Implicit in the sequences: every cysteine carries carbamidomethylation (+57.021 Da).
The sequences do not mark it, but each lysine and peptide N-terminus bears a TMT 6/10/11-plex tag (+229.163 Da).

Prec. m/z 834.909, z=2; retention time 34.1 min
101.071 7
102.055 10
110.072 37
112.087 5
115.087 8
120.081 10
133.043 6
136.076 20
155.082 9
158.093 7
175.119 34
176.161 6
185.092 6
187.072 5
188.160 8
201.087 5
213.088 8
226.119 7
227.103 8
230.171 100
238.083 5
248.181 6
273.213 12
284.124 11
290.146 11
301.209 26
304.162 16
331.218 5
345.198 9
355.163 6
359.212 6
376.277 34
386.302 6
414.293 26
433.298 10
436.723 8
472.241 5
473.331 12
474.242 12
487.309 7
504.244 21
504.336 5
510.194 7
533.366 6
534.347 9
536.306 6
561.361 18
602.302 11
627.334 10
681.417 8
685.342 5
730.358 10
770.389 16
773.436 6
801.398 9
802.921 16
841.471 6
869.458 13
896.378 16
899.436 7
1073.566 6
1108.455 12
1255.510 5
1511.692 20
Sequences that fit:
1. AIFPDNYDAEER (prob. 99%)
Mods: only the fixed ones
Chemical formula: C71[13C]4H110N17[15N]O25
Explained intensity: 45%
Bond coverage: 7 of 11
Taxon: Homo sapiens
Measured neutral mass: 1667.803 Da
Residues the ladder does not order: P4-D5, N6-D8, A9-E10
Annotation: 102.06 = imm E; 112.09 = imm R-NH3; 120.08 = imm F; 136.08 = imm Y; 158.09 = y1-NH3; 175.12 = y1; 230.17 = tag ion; 273.21 = a1; 301.21 = b1; 304.16 = y2; 386.30 = a2; 414.29 = b2; 504.24 = y4; 533.37 = a3; 561.36 = b3; 773.44 = b5; 896.38 = y7; 1108.46 = y9

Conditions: The material is from Homo sapiens. Experimental condition: run type: fraction series; material: synovial tissue; mixed groups: rheumatoid arthritis pools and osteoarthritis pools; extract: high pH reversed-phase peptide fraction. Proteins were proteolysed with trypsin. The instrument was Q Exactive, and the fragmentation method was HCD.